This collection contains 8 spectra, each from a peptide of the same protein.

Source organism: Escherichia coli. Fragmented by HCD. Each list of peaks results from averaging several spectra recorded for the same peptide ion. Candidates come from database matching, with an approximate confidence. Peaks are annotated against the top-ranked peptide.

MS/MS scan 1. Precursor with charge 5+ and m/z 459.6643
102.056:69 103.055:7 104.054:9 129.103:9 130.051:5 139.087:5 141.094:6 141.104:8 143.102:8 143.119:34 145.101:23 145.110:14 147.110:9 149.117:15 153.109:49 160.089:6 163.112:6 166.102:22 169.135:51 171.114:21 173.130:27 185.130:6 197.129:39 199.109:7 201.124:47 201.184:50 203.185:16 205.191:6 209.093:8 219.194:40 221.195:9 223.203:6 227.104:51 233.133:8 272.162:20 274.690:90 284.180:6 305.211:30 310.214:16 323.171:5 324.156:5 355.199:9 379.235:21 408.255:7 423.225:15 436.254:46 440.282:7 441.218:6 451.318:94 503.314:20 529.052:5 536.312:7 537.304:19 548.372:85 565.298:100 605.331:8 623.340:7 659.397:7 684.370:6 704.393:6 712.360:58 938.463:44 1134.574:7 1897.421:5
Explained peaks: 451.32 y1 | 548.37 y2 | 274.69 y2^2 | 436.25 b1 | 565.30 b2 | 712.36 b3 | 938.46 b5 | 1134.57 b7 | 659.40 y3-18 | 408.26 a1 | 537.30 a2 | 684.37 a3 | 272.16 int SIA | 310.21 int PVI | 324.16 int PEP | 423.23 int PEPV | 536.31 int PEPVI | 623.34 int PEPVIS | 102.06 imm. E | 104.05 imm. M | 305.21 whole tag
Interpretation: (+304.21)-MEFPEPVISIAVEPK(+304.21)
P(correct): 0.99

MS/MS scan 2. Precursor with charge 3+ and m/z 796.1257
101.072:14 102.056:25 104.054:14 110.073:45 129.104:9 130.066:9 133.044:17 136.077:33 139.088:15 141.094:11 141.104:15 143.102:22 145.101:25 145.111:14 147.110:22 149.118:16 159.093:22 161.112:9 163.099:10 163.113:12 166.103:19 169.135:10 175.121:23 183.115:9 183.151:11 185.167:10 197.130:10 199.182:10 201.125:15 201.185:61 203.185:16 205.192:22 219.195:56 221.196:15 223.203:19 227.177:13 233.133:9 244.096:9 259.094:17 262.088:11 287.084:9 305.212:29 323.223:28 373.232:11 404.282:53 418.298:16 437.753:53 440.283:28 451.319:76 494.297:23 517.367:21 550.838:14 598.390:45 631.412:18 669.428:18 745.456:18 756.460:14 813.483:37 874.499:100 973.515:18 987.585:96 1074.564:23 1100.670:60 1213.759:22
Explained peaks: 451.32 y1 | 598.39 y2 | 669.43 y3 | 756.46 y4 | 813.48 y5 | 973.52 y6 | 1074.56 y7 | 404.28 b1 | 517.37 b2 | 631.41 b3 | 745.46 b4 | 874.50 b5 | 987.59 b6 | 1100.67 b7 | 1213.76 b8 | 102.06 imm. E | 133.04 imm. C(cam) | 305.21 whole tag
Interpretation: (+304.21)-VLNNEIILVTC(+57.02)GSAFK(+304.21)
P(correct): 0.99

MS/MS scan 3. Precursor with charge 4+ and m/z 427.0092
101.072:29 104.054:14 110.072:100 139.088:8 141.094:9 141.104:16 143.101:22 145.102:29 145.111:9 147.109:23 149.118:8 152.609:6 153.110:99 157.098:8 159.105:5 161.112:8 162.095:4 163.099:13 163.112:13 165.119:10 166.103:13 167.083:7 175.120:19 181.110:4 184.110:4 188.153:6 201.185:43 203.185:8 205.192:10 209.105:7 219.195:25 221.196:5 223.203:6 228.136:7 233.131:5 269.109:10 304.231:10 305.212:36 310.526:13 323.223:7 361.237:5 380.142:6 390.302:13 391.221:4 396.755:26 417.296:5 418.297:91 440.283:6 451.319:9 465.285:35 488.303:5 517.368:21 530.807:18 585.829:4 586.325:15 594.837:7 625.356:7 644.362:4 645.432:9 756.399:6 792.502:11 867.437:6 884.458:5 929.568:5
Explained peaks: 175.12 y1 | 361.24 y3^2 | 792.50 y4 | 396.76 y4^2 | 929.57 y5 | 465.29 y5^2 | 310.53 y5^3 | 530.81 y6^2 | 594.84 y7^2 | 644.36 y8^2 | 418.30 b1 | 517.37 b2 | 645.43 b3 | 586.33 y7-17^2 | 390.30 a1 | 181.11 int HA-28 | 209.11 int HA | 228.14 int VQ | 269.11 int MH | 101.07 imm. Q | 104.05 imm. M | 110.07 imm. H | 305.21 whole tag
Interpretation: (+304.21)-IVQMHANK(+304.21)R
P(correct): 0.99

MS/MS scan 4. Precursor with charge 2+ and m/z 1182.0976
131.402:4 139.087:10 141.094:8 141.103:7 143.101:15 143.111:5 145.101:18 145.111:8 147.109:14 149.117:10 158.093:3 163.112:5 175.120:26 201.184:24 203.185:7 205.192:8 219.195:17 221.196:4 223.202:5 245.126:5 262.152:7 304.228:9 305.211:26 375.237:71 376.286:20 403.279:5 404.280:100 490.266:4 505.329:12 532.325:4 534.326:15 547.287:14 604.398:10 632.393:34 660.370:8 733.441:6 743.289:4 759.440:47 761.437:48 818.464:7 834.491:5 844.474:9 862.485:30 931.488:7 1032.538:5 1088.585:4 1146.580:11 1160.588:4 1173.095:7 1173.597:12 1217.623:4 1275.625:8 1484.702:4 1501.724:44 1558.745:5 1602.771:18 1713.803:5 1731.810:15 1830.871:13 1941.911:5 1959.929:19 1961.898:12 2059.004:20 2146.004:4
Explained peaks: 175.12 y1 | 262.15 y2 | 375.24 y3 | 490.27 y4 | 547.29 y5 | 660.37 y6 | 759.44 y7 | 931.49 y9 | 1032.54 y10 | 1146.58 y11 | 1275.63 y12 | 1501.72 y14 | 1602.77 y15 | 1731.81 y16 | 1830.87 y17 | 1959.93 y18 | 404.28 b1 | 632.39 b3 | 761.44 b4 | 862.49 b5 | 1088.59 b7 | 1217.62 b8 | 158.09 y1-17 | 245.13 y2-17 | 1484.70 y14-17 | 1713.80 y16-18 | 1941.91 y18-18 | 844.47 b5-18 | 376.29 a1 | 505.33 a2 | 604.40 a3 | 733.44 a4 | 834.49 a5 | 1173.10 precursor-18^2 | 1173.60 precursor-17^2 | 305.21 whole tag
Interpretation: (+304.21)-VEVETPEENTGDVIGDLSR
P(correct): 0.99

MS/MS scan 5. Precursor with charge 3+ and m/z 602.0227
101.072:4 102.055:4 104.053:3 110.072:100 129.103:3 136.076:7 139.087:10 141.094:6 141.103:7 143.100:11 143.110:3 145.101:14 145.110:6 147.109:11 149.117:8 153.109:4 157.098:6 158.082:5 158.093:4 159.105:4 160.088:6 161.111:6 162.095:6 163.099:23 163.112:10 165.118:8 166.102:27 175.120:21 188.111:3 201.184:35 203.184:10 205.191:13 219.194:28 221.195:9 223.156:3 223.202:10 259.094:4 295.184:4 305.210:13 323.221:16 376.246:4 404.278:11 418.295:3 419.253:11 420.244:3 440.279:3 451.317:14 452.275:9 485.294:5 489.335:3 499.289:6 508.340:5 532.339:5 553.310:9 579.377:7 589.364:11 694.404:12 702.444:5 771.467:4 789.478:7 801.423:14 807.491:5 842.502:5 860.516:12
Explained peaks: 451.32 y1 | 508.34 y2 | 579.38 y3 | 694.40 y4 | 807.49 y5 | 419.25 b1 | 532.34 b2 | 589.36 b3 | 702.44 b4 | 789.48 b5 | 860.52 b6 | 499.29 b7^2 | 771.47 b5-18 | 842.50 b6-18 | 110.07 imm. H | 305.21 whole tag
Interpretation: (+304.21)-NIGISAHIDAGK(+304.21)
P(correct): 0.99

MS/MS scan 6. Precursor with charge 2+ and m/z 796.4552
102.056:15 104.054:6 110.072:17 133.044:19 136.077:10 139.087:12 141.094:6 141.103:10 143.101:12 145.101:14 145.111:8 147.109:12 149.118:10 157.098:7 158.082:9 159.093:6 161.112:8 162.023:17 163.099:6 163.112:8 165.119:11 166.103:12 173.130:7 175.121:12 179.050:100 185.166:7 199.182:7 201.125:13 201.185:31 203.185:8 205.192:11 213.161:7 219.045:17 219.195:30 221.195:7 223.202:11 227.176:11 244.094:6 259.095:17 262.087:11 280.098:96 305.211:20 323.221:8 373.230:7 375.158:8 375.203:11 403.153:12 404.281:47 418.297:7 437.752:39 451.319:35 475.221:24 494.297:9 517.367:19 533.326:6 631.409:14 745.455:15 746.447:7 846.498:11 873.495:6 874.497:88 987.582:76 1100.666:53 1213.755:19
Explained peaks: 179.05 y1 | 280.10 y2 | 404.28 b1 | 517.37 b2 | 631.41 b3 | 745.46 b4 | 874.50 b5 | 987.58 b6 | 1100.67 b7 | 1213.76 b8 | 262.09 y2-18 | 846.50 a5 | 173.13 int VT-28 | 185.17 int LV-28 | 199.18 int II-28 | 201.13 int VT | 213.16 int LV | 227.18 int II | 244.09 int NE | 102.06 imm. E | 133.04 imm. C(cam) | 305.21 whole tag | 746.45 b4 M+1
Interpretation: (+304.21)-VLNNEIILVTC(+57.02)
P(correct): 0.99

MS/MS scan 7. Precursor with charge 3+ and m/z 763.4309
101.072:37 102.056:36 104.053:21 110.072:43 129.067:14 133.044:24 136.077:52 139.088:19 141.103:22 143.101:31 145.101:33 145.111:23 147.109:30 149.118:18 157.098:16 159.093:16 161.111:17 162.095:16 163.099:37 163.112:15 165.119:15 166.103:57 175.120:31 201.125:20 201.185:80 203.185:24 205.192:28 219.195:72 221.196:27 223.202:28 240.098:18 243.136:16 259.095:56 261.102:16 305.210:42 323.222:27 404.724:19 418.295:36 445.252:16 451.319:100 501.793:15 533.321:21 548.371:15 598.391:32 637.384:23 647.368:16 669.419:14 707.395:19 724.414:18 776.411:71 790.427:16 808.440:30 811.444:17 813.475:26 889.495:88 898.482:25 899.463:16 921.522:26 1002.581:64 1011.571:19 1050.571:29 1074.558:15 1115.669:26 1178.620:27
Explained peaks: 451.32 y1 | 598.39 y2 | 669.42 y3 | 813.48 y5 | 1074.56 y7 | 418.30 b1 | 533.32 b2 | 647.37 b3 | 776.41 b4 | 889.50 b5 | 1002.58 b6 | 1115.67 b7 | 102.06 imm. E | 133.04 imm. C(cam) | 305.21 whole tag
Interpretation: (+304.21)-LN(+0.98)NEIILVTC(+57.02)GSAFK(+304.21)
P(correct): 0.90
Other contenders: (+304.21)-LNN(+0.98)EIILVTC(+57.02)GSAFK(+304.21) 0.10
Positional isomers that this scan does not fully resolve.

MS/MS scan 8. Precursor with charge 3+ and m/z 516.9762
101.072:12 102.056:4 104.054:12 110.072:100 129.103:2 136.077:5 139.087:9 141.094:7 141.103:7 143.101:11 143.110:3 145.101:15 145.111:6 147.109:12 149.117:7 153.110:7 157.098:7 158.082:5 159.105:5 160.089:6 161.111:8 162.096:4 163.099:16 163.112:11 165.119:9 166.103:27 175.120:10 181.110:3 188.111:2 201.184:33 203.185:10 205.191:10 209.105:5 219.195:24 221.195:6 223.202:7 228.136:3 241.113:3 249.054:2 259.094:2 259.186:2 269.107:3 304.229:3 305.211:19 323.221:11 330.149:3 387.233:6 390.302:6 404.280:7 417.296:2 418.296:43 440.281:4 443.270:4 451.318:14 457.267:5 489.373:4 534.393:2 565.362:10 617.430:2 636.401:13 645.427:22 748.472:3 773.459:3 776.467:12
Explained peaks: 451.32 y1 | 565.36 y2 | 636.40 y3 | 773.46 y4 | 387.23 y4^2 | 418.30 b1 | 645.43 b3 | 776.47 b4 | 457.27 b5^2 | 390.30 a1 | 489.37 a2 | 617.43 a3 | 748.47 a4 | 101.07 imm. Q | 104.05 imm. M | 110.07 imm. H | 305.21 whole tag
Interpretation: (+304.21)-IVQMHANK(+304.21)
P(correct): 0.99

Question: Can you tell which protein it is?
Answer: Elongation factor G (fusA, P0A6M8).

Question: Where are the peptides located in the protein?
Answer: NIGISAHIDAGK (12-23), VLNNEIILVTC (256-266), VLNNEIILVTCGSAFK (256-271), LNNEIILVTCGSAFK (257-271), IVQMHANK (363-370), IVQMHANKR (363-371), MEFPEPVISIAVEPK (409-423), VEVETPEENTGDVIGDLSR (619-637).

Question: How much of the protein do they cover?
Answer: Covered: 71 of 704 residues = 10%.